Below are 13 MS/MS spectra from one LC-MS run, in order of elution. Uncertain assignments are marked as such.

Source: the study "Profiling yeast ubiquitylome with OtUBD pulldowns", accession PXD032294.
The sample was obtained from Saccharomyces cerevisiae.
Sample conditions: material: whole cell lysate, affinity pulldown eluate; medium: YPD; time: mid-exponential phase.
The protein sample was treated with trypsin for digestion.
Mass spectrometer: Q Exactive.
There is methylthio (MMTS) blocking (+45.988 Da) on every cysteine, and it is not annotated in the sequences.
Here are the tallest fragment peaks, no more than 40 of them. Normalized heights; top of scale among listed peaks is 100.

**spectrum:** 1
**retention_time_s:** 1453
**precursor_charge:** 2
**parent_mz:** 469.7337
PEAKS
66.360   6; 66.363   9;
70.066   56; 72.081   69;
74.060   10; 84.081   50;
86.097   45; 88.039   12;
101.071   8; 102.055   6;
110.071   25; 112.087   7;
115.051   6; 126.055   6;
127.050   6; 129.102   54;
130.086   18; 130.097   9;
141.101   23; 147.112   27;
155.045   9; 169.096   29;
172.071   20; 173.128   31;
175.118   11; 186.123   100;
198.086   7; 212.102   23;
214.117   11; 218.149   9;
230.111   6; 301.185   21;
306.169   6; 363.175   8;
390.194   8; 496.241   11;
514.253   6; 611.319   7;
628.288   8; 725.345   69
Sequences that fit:
#1 NVPNW[Oxidation]HR [0.50]
Measured neutral mass: 937.453 Da
What each peak is: {"175.118": "y1", "514.253": "y3", "628.288": "y4", "725.345": "y5", "363.175": "y5++", "214.117": "b2", "496.241": "y3-H2O", "186.123": "a2", "212.102": "internal PN", "70.066": "immonium P", "72.081": "immonium V", "110.071": "immonium H", "112.087": "immonium R-NH3"}

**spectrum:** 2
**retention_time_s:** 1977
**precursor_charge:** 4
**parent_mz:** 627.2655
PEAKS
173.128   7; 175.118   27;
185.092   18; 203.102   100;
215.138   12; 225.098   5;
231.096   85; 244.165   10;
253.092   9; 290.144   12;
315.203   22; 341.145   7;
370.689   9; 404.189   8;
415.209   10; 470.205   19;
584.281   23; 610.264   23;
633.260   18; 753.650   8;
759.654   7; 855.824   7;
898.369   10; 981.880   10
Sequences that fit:
#1 TEITVDHTEEDSHNHQNNN[Deamidated]DR [0.40]
#2 TEITVDHTEEDSHNHQNN[Deamidated]NDR [0.35]
#3 TEITVDHTEEDSHNHQN[Deamidated]NNDR [0.10]
These differ only in where the modification sits.
Measured neutral mass: 2505.033 Da
What each peak is (best match): {"175.118": "y1", "290.144": "y2", "633.260": "y5", "898.369": "y7", "855.824": "y14++", "981.880": "y16++", "231.096": "b2", "203.102": "a2", "215.138": "internal IT", "225.098": "internal SH", "253.092": "internal DH"}

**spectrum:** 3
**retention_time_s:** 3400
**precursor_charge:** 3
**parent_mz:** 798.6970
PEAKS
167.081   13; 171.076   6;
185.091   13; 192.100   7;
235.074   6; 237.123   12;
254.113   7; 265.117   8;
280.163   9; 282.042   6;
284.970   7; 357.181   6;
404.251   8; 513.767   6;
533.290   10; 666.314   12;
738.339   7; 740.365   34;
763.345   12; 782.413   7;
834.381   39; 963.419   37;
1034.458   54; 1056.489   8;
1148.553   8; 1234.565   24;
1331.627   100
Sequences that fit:
#1 YTM[Oxidation]STTSTTAPSLAEADDEKEK selected as M+2 [0.90]
Molecular formula: C98H158N24O43S | Share of listed intensity explained: 75% | Backbone bonds with an ion: 9 of 21 | Measured neutral mass: 2393.069 Da (M+2 peak)
What each peak is: {"404.251": "y3", "533.290": "y4", "763.345": "y6", "834.381": "y7", "963.419": "y8", "1034.458": "y9", "1234.565": "y11", "1331.627": "y12", "666.314": "y12++", "265.117": "b2", "237.123": "a2", "167.081": "internal PS-H2O", "185.091": "internal PS", "235.074": "internal M[Oxidation]S"}

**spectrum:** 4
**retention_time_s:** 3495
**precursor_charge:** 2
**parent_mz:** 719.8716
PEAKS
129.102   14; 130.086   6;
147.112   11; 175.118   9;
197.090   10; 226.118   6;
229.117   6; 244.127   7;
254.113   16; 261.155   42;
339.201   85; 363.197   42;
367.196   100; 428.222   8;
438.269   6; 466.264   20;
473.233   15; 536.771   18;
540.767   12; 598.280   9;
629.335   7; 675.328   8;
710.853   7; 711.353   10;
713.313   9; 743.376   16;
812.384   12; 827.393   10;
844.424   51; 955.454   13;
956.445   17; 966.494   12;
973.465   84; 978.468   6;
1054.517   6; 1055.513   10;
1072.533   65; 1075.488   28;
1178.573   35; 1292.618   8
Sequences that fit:
#1 VN[Ammonia-loss]GIVETNRPDNK [0.70]
Measured neutral mass: 1437.729 Da
What each peak is: {"147.112": "y1", "261.155": "y2", "473.233": "y4", "629.335": "y5", "743.376": "y6", "844.424": "y7", "973.465": "y8", "1072.533": "y9", "536.771": "y9++", "197.090": "b2", "254.113": "b3", "367.196": "b4", "466.264": "b5", "966.494": "b9", "1178.573": "b11", "1292.618": "b12", "129.102": "y1-H2O", "130.086": "y1-NH3", "244.127": "y2-NH3", "827.393": "y7-NH3", "955.454": "y8-H2O", "956.445": "y8-NH3", "1054.517": "y9-H2O", "1055.513": "y9-NH3", "226.118": "a3", "339.201": "a4", "438.269": "a5", "710.853": "p-H2O++", "711.353": "p-NH3++", "229.117": "internal VE"}

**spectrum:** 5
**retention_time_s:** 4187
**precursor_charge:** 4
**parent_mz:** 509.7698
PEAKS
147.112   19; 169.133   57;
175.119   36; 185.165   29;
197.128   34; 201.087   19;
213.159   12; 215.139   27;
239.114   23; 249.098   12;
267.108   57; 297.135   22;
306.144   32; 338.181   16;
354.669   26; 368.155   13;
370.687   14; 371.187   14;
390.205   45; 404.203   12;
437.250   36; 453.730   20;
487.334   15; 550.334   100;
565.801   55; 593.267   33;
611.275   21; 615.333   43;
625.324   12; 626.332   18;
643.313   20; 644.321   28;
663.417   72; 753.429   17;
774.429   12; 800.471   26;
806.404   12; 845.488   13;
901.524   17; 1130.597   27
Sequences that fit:
#1 HETKDPVVNN[Deamidated]THIIVYR [0.60]
#2 HETKDPVVN[Deamidated]NTHIIVYR [0.40]
These differ only in where the modification sits.
Measured neutral mass: 2035.050 Da
What each peak is (best match): {"175.119": "y1", "338.181": "y2", "437.250": "y3", "550.334": "y4", "663.417": "y5", "800.471": "y6", "901.524": "y7", "1130.597": "y9", "565.801": "y9++", "615.333": "y10++", "267.108": "b2", "368.155": "b3", "611.275": "b5", "306.144": "b5++", "354.669": "b6++", "404.203": "b7++", "249.098": "b2-H2O", "593.267": "b5-H2O", "297.135": "b5-H2O++", "239.114": "a2", "169.133": "internal PV-CO", "185.165": "internal IV-CO", "197.128": "internal PV", "213.159": "internal IV"}

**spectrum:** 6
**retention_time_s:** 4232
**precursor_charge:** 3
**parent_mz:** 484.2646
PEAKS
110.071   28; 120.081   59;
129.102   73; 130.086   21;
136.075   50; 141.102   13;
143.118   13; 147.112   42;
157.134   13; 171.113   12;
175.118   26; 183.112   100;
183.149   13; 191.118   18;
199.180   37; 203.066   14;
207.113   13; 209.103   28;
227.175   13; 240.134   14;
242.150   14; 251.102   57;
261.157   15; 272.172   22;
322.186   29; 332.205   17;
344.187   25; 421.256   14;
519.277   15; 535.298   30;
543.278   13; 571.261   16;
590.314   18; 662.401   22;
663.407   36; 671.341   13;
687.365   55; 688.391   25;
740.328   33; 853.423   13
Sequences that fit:
#1 AHIVNLDPAAEATK selected as M+1 [0.99]
Molecular formula: C63H104N18O21 | Share of listed intensity explained: 36% | Backbone bonds with an ion: 8 of 13 | Measured neutral mass: 1449.772 Da (M+1 peak)
What each peak is: {"147.112": "y1", "519.277": "y5", "590.314": "y6", "687.365": "y7", "344.187": "y7++", "209.103": "b2", "322.186": "b3", "421.256": "b4", "535.298": "b5", "129.102": "y1-H2O", "130.086": "y1-NH3", "240.134": "internal PAA", "110.071": "immonium H"}

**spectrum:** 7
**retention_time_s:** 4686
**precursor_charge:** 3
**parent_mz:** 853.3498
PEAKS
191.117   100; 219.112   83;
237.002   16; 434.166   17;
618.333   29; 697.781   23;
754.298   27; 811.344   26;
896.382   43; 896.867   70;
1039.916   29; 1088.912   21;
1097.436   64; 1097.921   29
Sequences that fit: unassigned
Measured neutral mass: 2557.028 Da

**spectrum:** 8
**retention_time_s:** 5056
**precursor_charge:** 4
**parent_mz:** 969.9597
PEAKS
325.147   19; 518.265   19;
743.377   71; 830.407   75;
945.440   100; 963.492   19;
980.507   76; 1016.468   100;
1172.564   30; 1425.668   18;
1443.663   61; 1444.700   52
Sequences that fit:
#1 QTAVTHTVAAPSSM[Oxidation]GSNFSSIPSSAPSSGVADSPQQSQR selected as M+1 [0.55]
Measured neutral mass: 3875.810 Da (M+1 peak)
What each peak is: {"518.265": "y4", "743.377": "y6", "830.407": "y7", "945.440": "y8", "1016.468": "y9", "1172.564": "y11", "1443.663": "y14", "980.507": "b10", "1425.668": "y14-H2O", "963.492": "b10-NH3"}

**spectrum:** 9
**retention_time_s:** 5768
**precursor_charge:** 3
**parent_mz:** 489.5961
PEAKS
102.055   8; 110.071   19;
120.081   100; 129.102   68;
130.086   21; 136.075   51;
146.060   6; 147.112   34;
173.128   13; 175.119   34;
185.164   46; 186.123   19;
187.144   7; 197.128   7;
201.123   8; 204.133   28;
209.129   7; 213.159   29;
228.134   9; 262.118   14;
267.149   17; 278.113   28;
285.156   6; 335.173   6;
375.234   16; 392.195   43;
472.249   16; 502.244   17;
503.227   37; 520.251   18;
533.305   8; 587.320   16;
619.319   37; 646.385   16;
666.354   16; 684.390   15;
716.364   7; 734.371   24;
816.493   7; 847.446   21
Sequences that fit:
#1 IKETDFLVQGMGK selected as M+1 [0.99]
Molecular formula: C65H108N16O20S | Share of listed intensity explained: 62% | Backbone bonds with an ion: 7 of 12 | Measured neutral mass: 1465.766 Da (M+1 peak)
What each peak is: {"147.112": "y1", "204.133": "y2", "335.173": "y3", "392.195": "y4", "520.251": "y5", "619.319": "y6", "734.371": "b6", "847.446": "b7", "129.102": "y1-H2O", "130.086": "y1-NH3", "186.123": "y2-H2O", "503.227": "y5-NH3", "716.364": "b6-H2O", "185.164": "internal LV-CO", "213.159": "internal LV", "228.134": "internal VQ", "285.156": "internal VQG", "102.055": "immonium E", "120.081": "immonium F"}

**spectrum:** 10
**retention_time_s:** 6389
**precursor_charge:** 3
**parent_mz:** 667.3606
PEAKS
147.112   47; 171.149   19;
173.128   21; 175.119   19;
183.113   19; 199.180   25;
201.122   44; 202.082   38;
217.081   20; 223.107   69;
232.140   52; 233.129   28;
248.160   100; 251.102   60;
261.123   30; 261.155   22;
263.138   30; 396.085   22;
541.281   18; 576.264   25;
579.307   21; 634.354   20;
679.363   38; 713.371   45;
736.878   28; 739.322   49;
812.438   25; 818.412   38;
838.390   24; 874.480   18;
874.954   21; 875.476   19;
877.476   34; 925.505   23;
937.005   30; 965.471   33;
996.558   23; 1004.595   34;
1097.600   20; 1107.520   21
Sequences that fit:
#1 VSGGIASSGSVTALVTAAGTHR selected as M+1 [0.90]
Molecular formula: C83H143N27O30 | Share of listed intensity explained: 14% | Backbone bonds with an ion: 7 of 21 | Measured neutral mass: 1999.060 Da (M+1 peak)
What each peak is: {"175.119": "y1", "541.281": "y5", "713.371": "y7", "812.438": "y8", "925.505": "y9", "996.558": "y10", "1097.600": "y11"}

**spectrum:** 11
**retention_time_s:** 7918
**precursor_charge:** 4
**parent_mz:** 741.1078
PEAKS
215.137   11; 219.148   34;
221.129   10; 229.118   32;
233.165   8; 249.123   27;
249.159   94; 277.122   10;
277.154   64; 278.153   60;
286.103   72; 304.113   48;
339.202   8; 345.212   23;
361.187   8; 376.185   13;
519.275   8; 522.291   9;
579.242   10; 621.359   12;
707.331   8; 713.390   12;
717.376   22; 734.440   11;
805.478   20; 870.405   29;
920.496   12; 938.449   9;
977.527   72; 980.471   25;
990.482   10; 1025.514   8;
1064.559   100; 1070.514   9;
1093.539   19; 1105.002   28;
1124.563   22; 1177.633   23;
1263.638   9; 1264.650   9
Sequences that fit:
#1 YLVEFVGPLDRPEDGSDSLYKDADMK selected as M+2 [0.90]
Molecular formula: C131H199N31O45S | Share of listed intensity explained: 31% | Backbone bonds with an ion: 7 of 25 | Measured neutral mass: 2960.402 Da (M+2 peak)
What each peak is: {"278.153": "y2", "579.242": "y5", "707.331": "y6", "870.405": "y7", "1070.514": "y9", "1105.002": "y20++", "277.154": "b2", "249.159": "a2", "376.185": "internal VEF"}

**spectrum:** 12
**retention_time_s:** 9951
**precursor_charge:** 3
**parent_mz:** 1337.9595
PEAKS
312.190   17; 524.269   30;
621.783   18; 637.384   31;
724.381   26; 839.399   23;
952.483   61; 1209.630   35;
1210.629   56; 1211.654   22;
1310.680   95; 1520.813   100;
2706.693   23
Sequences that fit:
#1 ADSLDFVDGYDAKETFDDLEEDPLTGSILDTVDVYK selected as M+1 [0.60]
Measured neutral mass: 4010.857 Da (M+1 peak)
What each peak is: {"524.269": "y4", "724.381": "y6", "839.399": "y7", "952.483": "y8", "1209.630": "y11", "1310.680": "y12", "1520.813": "y14", "312.190": "internal PLT", "1210.629": "y11 13C"}

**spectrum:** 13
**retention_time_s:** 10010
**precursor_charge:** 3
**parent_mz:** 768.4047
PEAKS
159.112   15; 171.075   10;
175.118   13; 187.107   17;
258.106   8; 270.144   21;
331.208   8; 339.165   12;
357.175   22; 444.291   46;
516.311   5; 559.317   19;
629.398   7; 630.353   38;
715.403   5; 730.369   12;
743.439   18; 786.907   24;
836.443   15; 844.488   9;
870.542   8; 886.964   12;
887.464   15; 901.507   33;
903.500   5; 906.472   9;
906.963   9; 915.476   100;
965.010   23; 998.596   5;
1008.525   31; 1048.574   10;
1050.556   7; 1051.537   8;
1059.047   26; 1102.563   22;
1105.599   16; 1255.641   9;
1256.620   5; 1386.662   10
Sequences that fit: no reliable match
Measured neutral mass: 2302.192 Da